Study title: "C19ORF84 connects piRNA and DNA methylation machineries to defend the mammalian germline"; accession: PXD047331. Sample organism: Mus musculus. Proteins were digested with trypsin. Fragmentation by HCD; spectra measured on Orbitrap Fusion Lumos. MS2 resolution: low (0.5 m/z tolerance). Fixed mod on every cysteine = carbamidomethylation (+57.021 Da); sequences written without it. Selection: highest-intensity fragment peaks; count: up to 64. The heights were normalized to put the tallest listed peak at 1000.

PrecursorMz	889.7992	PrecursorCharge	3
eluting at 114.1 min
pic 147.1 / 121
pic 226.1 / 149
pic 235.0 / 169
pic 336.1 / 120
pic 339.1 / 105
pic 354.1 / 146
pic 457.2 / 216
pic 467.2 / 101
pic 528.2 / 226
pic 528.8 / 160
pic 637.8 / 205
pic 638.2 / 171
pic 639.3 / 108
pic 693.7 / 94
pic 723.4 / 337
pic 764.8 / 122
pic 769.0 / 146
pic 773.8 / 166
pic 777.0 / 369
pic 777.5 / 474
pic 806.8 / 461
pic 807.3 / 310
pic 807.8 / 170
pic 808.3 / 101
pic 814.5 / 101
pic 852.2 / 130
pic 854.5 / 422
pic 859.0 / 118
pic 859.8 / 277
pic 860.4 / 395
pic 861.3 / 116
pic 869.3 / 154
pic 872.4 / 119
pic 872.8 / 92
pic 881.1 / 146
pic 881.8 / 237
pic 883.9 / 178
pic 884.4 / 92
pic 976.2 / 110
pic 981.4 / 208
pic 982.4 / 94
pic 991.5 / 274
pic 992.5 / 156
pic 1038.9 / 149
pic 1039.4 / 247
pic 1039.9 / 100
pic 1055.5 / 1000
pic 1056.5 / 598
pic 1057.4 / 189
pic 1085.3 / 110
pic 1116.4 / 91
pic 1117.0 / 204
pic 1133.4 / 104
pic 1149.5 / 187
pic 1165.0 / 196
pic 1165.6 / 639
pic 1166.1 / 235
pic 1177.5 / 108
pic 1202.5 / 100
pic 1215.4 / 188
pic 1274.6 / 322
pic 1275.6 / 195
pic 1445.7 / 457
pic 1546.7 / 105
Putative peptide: LPQPPALSPTSLHSADPPPVLTM[Oxidation]ER, probability 90%
Modifications: oxidation on M23; Chemical formula: C118H191N31O37S; Monoisotopic mass: 2666.3738 Da; Precursor error: +0.7 ppm; Backbone bonds with an ion: 5 of 24; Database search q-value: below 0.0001; Precursor neutral mass: 2666.376 Da
Fragment ions:
| m/z | ion |
|---|---|
| 226.1 | y3²⁺ |
| 339.1 | b3 |
| 777.5 | y22³⁺ |
| 806.8 | b16²⁺ |
| 976.2 | y18²⁺ |
| 1055.5 | y9 |
| 1056.5 | y9 isotope |
| 1117.0 | y21²⁺ |
| 1165.6 | y22²⁺ |